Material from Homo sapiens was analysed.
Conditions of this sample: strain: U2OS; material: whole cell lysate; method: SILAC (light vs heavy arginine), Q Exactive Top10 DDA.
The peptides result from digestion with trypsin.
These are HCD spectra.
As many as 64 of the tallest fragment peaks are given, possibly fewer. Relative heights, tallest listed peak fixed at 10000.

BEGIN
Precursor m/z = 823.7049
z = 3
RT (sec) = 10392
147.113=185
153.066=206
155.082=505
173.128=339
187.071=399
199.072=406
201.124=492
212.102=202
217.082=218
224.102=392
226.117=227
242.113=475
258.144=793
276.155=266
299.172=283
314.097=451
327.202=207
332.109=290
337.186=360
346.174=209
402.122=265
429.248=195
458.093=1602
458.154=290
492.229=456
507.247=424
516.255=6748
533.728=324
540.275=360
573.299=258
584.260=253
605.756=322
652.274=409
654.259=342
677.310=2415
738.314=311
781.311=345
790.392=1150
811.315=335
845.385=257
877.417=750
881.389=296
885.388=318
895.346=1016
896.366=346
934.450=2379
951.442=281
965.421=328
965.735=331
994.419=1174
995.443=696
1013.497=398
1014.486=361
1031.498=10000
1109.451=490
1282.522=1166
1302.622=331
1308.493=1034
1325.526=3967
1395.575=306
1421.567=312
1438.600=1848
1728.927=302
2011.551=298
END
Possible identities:
#1 [Carbamyl]-GEGDIHENVDTDLPGSLGQSEEK 99%
Mods: carbamylation on the N-terminus | Molecular formula: C100H157N29O44 | Error: -0.4 ppm | Matched intensity: 81% | Bond coverage: 16 of 22 | Order not fixed by the main ion series: G1-D4, I5-H6, G18-Q19, S20-E21
Peak identities: 147.113 -> y1 | 155.082 -> int PG | 173.128 -> int SL-CO | 187.071 -> int EG | 199.072 -> int DT-H2O | 201.124 -> int SL | 217.082 -> int DT | 224.102 -> int PGS-H2O | 242.113 -> int PGS | 258.144 -> y2-H2O | 276.155 -> y2 | 299.172 -> int LGQ | 314.097 -> int DTD-H2O | 332.109 -> int DTD | 402.122 -> b4 | 492.229 -> y4 | 507.247 -> y10-H2O++ | 516.255 -> y10++ | 540.275 -> int PGSLGQ | 605.756 -> b11++ | 652.274 -> b6 | 654.259 -> b12-H2O++ | 677.310 -> y6 | 781.311 -> b7 | 790.392 -> y7 | 877.417 -> y8 | 895.346 -> b8 | 934.450 -> y9 | 994.419 -> b9 | 1013.497 -> y10-H2O | 1014.486 -> y10-NH3 | 1031.498 -> y10 | 1109.451 -> b10 | 1308.493 -> b12-NH3 | 1325.526 -> b12 | 1421.567 -> b13-NH3 | 1438.600 -> b13